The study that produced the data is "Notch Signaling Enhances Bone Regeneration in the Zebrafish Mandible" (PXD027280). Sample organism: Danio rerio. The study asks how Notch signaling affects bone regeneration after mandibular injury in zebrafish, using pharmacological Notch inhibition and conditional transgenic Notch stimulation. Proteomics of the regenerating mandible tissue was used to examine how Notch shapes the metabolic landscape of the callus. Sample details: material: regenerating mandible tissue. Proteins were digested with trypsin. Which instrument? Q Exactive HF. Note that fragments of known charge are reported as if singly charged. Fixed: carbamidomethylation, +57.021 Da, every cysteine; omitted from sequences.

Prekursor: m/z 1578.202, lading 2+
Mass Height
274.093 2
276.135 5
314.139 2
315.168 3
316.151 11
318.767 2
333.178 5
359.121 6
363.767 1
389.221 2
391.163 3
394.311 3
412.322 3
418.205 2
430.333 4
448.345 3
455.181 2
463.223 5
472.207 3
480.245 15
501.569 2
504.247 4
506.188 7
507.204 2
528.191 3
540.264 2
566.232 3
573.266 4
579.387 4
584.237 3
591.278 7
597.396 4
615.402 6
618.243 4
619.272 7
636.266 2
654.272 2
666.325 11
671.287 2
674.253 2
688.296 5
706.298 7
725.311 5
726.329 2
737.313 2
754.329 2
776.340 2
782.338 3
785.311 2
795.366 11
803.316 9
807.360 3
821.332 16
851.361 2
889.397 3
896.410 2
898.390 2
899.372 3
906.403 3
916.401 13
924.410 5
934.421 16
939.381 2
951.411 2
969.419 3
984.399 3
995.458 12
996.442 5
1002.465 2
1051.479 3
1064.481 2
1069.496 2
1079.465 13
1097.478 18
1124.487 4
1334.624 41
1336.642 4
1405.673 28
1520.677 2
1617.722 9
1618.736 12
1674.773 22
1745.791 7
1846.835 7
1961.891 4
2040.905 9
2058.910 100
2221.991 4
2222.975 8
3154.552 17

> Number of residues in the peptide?
Its length is 28 residues.

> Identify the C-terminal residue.
Lysine, K.

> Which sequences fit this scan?
SDLFQDDLYPDTAGPDAPLEAEEWFEGK (0.99)

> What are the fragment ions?
276.14 -> int(FQ); 315.17 -> y3-H2O+; 316.15 -> b3+; 333.18 -> y3+; 359.12 -> int(QDD); 389.22 -> int(LFQ); 391.16 -> int(FQD); 463.22 -> b4+; 472.21 -> int(QDDL); 480.25 -> y4+; 504.25 -> int(DLFQ); 506.19 -> int(FQDD); 540.26 -> int(PLEAE); 573.27 -> b5-H2O+; 591.28 -> b5+; 666.33 -> y5+; 688.30 -> b6-H2O+; 706.30 -> b6+; 795.37 -> y6+; 803.32 -> b7-H2O+; 821.33 -> b7+; 906.40 -> y7-H2O+; 916.40 -> b8-H2O+; 924.41 -> y7+; 934.42 -> b8+; 995.46 -> y8+; 1079.47 -> b9-H2O+; 1097.48 -> b9+; 1124.49 -> y9+; 1334.62 -> y11+; 1405.67 -> y12+; 1520.68 -> y13+; 1617.72 -> y14+; 1618.74 -> y14+ 13C; 1674.77 -> y15+; 1745.79 -> y16+; 1846.84 -> y17+; 1961.89 -> y18+; 2040.91 -> y19-H2O+; 2058.91 -> y19+; 2221.99 -> y20+

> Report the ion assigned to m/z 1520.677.
Ion: y13+. m/z: 1520.677. Corresponds to the last 13 residues (DAPLEAEEWFEGK), charge 1+.

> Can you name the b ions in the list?
b3, b4, b5, b6, b7, b8 and b9.

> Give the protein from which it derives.
Coronin-1C-A (coro1ca, B0R0D7), residues 355 to 382.

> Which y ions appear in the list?
y3, y4, y5, y6, y7, y8, y9, y11, y12, y13, y14, y15, y16, y17, y18, y19 and y20.